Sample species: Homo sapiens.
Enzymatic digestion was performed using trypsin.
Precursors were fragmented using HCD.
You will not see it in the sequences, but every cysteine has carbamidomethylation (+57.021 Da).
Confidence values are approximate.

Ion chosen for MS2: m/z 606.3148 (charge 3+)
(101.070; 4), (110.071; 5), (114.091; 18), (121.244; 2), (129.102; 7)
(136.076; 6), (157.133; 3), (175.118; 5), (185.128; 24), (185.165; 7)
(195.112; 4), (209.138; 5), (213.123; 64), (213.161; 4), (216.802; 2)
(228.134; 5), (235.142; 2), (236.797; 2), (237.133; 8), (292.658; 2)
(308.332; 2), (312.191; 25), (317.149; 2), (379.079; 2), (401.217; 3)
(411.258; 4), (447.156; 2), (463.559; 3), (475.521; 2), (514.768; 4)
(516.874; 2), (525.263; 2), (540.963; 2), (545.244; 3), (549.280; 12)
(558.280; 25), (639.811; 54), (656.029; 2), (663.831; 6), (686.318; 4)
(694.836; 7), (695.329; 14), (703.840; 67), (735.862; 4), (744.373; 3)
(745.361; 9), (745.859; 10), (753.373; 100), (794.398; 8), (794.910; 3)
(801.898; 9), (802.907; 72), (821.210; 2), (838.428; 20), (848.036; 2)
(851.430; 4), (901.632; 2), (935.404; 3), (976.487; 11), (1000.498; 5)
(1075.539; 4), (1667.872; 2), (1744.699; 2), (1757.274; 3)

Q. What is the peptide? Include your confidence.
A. [+42.0106]-VAVVQYSGTGQQRPER (0.99)

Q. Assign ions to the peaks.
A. 101.07 (Imm-Q) | 114.09 (a1+) | 136.08 (Imm-Y) | 175.12 (y1+) | 185.13 (a2+) | 195.11 (b2-H2O+) | 213.12 (b2+) | 228.13 (internal VQ) | 312.19 (b3+) | 401.22 (y3+) | 411.26 (b4+) | 514.77 (y9++) | 549.28 (y10-H2O++) | 558.28 (y10++) | 639.81 (y11++) | 694.84 (y12-H2O++) | 695.33 (y12-NH3++) | 703.84 (y12++) | 744.37 (y13-H2O++) | 753.37 (y13++) | 794.40 (y14-NH3++) | 802.91 (y14++) | 838.43 (y15++)

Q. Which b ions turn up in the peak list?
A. b2, b3 and b4.

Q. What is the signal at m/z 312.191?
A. The annotation at m/z 312.191 is b3+, which stands for the first 3 residues (VAV), charge 1+.